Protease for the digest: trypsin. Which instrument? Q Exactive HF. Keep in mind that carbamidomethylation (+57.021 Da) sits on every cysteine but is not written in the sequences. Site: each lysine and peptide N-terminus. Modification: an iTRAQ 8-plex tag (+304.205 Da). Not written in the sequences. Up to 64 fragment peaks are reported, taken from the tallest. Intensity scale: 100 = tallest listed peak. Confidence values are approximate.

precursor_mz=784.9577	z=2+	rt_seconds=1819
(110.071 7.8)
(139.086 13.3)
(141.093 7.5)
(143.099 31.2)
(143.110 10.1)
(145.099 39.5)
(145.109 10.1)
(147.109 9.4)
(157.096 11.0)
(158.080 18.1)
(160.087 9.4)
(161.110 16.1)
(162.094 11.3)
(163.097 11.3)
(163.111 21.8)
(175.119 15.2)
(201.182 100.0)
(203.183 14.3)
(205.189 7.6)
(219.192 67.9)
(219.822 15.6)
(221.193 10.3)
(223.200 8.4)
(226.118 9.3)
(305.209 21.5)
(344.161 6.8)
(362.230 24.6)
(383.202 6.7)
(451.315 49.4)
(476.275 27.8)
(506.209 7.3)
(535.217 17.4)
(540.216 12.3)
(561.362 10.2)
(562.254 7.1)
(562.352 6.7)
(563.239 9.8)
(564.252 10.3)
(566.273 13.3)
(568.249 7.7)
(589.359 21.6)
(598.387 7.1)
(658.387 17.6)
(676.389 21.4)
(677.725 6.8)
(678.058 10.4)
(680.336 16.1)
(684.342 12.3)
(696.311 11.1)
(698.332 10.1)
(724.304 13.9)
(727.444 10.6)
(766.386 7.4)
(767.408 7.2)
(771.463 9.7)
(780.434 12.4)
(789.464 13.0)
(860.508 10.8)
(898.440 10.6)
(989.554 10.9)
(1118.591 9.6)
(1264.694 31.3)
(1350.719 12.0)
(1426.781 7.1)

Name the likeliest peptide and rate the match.
GNLSIAEEK
Conf.: 99%
Competing matches: -

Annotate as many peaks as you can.
tag ion at 305.209; b1 at 362.230; y1 at 451.315; b2 at 476.275; a3 at 561.362; y2-H2O at 562.352; b3 at 589.359; b4-H2O at 658.387; b4 at 676.389; b5-H2O at 771.463; y4 at 780.434; b5 at 789.464; b6 at 860.508; b7 at 989.554; b8 at 1118.591

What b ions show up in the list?
b1, b2, b3, b4, b5, b6, b7 and b8.

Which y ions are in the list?
y1 and y4.

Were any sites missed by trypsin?
None.

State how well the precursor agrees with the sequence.
We calculate m/z 784.9588, so the error is -1.4 ppm.